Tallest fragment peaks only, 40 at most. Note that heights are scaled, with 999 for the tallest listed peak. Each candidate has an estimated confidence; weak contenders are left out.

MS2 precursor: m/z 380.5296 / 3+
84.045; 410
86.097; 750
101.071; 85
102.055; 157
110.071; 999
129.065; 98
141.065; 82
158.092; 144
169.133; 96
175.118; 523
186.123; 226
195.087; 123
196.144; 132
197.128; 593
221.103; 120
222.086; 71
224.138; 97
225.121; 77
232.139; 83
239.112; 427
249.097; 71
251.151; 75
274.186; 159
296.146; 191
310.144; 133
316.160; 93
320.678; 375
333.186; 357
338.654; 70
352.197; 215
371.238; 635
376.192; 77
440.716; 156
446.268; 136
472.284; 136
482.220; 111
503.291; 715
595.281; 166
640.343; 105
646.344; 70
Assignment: QLEEHGITGR
Reliability: very high
Runners-up: n/a
Modifications: none
Chemical formula: C47H78N16O17
Theoretical neutral mass: 1138.5731 Da
Mass error: -5.4 ppm
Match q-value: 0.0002
Species: Nitrospira moscoviensis
Matched peaks:
- imm E-H2O, 84.045
- imm L/I, 86.097
- a(1), 101.071
- imm E, 102.055
- imm H, 110.071
- y(1)-NH3, 158.092
- y(1), 175.118
- int(HG), 195.087
- b(2)-H2O, 224.138
- b(2)-NH3, 225.121
- y(2), 232.139
- b(5)-H2O^2, 310.144
- y(3)-NH3, 316.160
- y(6)^2, 320.678
- y(3), 333.186
- b(6)-H2O^2, 338.654
- y(7)-H2O^2, 376.192
- y(8)-H2O^2, 440.716
- y(4), 446.268
- b(4)-H2O, 482.220
- y(5), 503.291
- y(6), 640.343
Further peaks fit a co-eluting peptide: THLQDATPVR (3+, m/z 379.87): b(2) 239.112, y(2) 274.186, b(3) 352.197, y(3) 371.238, y(4) 472.284, b(5) 595.281

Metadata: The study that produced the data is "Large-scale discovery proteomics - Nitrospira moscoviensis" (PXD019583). The sample derives from Nitrospira moscoviensis. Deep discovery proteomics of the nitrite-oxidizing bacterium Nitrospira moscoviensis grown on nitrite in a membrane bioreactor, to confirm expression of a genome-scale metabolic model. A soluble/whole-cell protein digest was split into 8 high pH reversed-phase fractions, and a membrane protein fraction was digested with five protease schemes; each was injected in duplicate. Experimental condition: run type: fraction series; strain: M-1; genome: NZ_CP011801.1; material: cells; medium: NOB mineral salts medium with nitrite; setting: membrane bioreactor, steady state; extract: soluble protein fraction, high pH reversed-phase fractionated; fraction: high pH fraction 2. The proteins underwent trypsin digestion. For these measurements the instrument was Q Exactive.